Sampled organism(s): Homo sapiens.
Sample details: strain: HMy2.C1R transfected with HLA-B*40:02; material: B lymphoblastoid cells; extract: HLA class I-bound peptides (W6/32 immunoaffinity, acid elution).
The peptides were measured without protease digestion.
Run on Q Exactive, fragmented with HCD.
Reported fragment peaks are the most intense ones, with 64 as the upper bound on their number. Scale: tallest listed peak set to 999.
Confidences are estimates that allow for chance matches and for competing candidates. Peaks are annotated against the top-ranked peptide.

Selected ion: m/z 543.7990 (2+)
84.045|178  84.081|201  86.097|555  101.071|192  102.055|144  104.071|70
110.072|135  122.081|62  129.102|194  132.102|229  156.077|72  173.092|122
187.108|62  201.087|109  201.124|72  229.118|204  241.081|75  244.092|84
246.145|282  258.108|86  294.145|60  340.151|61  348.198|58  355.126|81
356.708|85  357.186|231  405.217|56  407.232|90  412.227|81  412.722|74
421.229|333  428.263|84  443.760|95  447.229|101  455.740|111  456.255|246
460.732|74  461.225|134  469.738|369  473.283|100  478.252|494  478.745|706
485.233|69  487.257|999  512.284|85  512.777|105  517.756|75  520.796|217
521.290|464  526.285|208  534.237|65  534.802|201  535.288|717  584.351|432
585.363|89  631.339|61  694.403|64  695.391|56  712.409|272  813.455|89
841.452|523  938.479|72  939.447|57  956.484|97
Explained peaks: 84.045 imm(E-H2O), 84.081 imm(K-NH3), 86.097 imm(L/I), 101.071 imm(Q), 102.055 imm(E), 132.102 y1, 173.092 a2, 201.087 b2, 229.118 y2-NH3, 244.092 internal-EN, 246.145 y2, 258.108 internal-QE, 348.198 b6-NH3++, 356.708 b6++, 357.186 b3, 412.227 b7-H2O++, 421.229 b7++, 428.263 a4, 443.760 y7++, 456.255 b4, 469.738 b8-NH3++, 478.252 b8++, 485.233 y4-H2O, 535.288 parent-NH3++, 584.351 b5, 631.339 y5, 694.403 b6-H2O, 712.409 b6, 813.455 a7, 841.452 b7
Candidate peptides: {"AERVKQENL": 0.99}
Modified residues: none
Calculated monoisotopic mass: 1085.5829 Da
Matched intensity: 56%
Bond coverage: 7 of 8
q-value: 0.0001
Protein's organism: Homo sapiens
Neutral mass: 1085.583 Da